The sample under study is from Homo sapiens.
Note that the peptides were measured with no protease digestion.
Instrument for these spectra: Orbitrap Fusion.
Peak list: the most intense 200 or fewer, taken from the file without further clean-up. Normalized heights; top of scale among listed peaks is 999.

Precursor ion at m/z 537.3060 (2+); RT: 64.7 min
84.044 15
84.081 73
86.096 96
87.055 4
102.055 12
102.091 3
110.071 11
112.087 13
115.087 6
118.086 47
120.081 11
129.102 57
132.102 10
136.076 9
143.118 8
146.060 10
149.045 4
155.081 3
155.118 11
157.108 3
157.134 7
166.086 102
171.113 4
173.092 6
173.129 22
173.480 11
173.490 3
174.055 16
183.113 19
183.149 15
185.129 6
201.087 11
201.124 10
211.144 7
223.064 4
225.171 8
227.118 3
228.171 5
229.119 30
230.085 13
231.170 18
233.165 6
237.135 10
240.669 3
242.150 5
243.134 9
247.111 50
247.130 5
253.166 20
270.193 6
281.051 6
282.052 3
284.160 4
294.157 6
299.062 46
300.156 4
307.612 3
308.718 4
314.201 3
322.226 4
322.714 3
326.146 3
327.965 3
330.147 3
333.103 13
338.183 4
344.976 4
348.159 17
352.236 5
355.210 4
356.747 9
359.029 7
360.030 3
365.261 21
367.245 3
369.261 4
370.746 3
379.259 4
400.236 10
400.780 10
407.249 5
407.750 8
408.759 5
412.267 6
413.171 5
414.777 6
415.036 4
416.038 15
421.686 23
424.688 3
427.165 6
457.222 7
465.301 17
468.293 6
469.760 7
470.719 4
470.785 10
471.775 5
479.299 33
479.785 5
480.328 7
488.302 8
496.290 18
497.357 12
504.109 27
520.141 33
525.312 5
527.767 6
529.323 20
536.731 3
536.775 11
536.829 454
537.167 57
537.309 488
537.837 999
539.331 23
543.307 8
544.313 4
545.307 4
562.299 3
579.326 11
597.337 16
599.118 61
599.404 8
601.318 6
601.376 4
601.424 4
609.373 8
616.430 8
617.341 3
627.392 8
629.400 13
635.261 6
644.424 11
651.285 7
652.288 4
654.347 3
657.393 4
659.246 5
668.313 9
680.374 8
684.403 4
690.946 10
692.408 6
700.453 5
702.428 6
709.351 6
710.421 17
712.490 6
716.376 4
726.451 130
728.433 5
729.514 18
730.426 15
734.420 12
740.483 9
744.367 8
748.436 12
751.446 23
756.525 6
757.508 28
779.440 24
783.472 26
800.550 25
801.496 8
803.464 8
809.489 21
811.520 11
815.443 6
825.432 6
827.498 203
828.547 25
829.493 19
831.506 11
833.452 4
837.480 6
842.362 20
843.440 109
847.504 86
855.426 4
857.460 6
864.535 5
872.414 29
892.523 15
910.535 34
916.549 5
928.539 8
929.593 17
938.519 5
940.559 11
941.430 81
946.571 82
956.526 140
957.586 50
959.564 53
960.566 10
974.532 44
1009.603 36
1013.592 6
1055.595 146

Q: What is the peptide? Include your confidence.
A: VM(ox)TPRIELV
Probability: 99%

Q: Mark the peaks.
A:
ion	m/z
E-H2O immonium	84.044
L/I immonium	86.096
E immonium	102.055
R-NH3 immonium	112.087
y1	118.086
b2-CH4SO	183.113
y2	231.170
b2	247.111
b3-CH4SO	284.160
b3-H2O	330.147
b3	348.159
TPR internal	355.210
PRI internal	367.245
TPRI internal	468.293
b8-H2O^2+	469.760
PRIE internal	496.290
prec^2+	537.309
b5	601.318
PRIEL internal	609.373
y5	629.400
y6	726.451
b7-CH4SO	779.440
y7-H2O	809.489
a7	815.443
b7-H2O	825.432
y7	827.498
b7	843.440
b8-CH4SO	892.523
y8-CH4SO	910.535
b8-H2O	938.519
b8	956.526
y8	974.532
Likely also present: KVLRFIAEV, charge 2, m/z 537.84; its peaks: b2 228.171, y2 247.130, b4 497.357, b5 644.424, y6 734.420, b6 757.508, b7 828.547, y7 847.504, y8 946.571, b8 957.586